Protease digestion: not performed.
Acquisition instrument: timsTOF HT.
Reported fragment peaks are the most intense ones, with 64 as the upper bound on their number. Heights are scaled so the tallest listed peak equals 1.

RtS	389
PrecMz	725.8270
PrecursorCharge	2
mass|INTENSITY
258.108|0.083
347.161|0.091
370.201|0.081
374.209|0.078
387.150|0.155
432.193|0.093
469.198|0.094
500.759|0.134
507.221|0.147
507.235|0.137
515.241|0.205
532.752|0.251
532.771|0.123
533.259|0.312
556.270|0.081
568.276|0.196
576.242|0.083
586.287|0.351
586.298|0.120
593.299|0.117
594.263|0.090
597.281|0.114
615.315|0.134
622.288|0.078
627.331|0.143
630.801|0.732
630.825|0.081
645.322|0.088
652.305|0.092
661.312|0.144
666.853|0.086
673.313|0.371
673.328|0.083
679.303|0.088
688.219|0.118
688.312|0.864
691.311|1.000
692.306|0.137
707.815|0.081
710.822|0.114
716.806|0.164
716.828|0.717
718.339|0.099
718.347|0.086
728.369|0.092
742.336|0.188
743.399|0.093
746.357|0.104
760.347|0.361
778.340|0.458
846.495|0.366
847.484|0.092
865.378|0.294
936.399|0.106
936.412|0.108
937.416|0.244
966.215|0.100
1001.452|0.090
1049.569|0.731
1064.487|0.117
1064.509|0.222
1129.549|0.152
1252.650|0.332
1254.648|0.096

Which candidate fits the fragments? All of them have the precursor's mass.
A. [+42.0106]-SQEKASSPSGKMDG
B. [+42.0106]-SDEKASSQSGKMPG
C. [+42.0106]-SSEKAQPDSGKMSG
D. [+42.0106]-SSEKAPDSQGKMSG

Candidate A.

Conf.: 99%
Peak assignments: {"b2": 258.108, "b3": 387.150, "y4-H2O": 432.193, "y5": 507.221, "b4": 515.241, "y11(2+)": 532.752, "y11(2+)+i": 533.259, "b11-H2O(2+)": 556.270, "b5-H2O": 568.276, "y6-H2O": 576.242, "b5": 586.287, "y6": 594.263, "y12(2+)": 597.281, "b12-NH3(2+)": 622.288, "b12(2+)": 630.801, "a6": 645.322, "y13-H2O(2+)": 652.305, "y13(2+)": 661.312, "b6": 673.313, "b13-H2O(2+)": 679.303, "b13(2+)": 688.312, "y7": 691.311, "precursor-H2O(2+)": 716.828, "b7-H2O": 742.336, "b7": 760.347, "y8": 778.340, "y9": 865.378, "y10": 936.412, "b10": 1001.452, "y11": 1064.509, "b11": 1129.549}